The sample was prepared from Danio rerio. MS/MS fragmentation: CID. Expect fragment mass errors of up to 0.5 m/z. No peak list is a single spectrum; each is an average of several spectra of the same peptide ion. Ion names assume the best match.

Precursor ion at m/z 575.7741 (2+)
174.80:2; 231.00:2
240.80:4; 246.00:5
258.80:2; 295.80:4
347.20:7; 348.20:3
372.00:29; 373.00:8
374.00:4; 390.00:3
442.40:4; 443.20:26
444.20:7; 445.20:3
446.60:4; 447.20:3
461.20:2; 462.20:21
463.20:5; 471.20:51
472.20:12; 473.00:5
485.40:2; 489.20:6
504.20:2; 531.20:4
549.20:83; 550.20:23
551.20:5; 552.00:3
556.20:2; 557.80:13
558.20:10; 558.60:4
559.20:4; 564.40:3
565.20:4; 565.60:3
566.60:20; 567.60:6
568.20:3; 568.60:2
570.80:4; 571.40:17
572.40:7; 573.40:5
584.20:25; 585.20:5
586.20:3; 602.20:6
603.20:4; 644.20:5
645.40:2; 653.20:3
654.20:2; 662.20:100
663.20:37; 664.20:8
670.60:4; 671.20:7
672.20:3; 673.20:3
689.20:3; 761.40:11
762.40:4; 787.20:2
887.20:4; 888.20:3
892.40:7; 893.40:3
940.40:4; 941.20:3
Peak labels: 347.20 -> y3; 462.20 -> y4; 549.20 -> y5; 662.20 -> y6; 761.40 -> y7; 892.40 -> y8; 390.00 -> b3; 489.20 -> b4; 602.20 -> b5; 689.20 -> b6; 531.20 -> y5-H2O; 372.00 -> b3-H2O; 471.20 -> b4-H2O; 584.20 -> b5-H2O; 671.20 -> b6-H2O; 231.00 -> a2; 461.20 -> a4; 566.60 -> precursor-H2O++; 373.00 -> b3-H2O 13C; 463.20 -> y4 13C; 472.20 -> b4-H2O 13C; 550.20 -> y5 13C; 585.20 -> b5-H2O 13C; 663.20 -> y6 13C; 672.20 -> b6-H2O 13C; 762.40 -> y7 13C; 893.40 -> y8 13C
Peptide call: EEMVLSDTAR, secure, 99%
Modified residues: none | Formula: C46H79N13O19S | Calculated mass: 1149.5336 Da | Order not shown by the fragments: T8-R10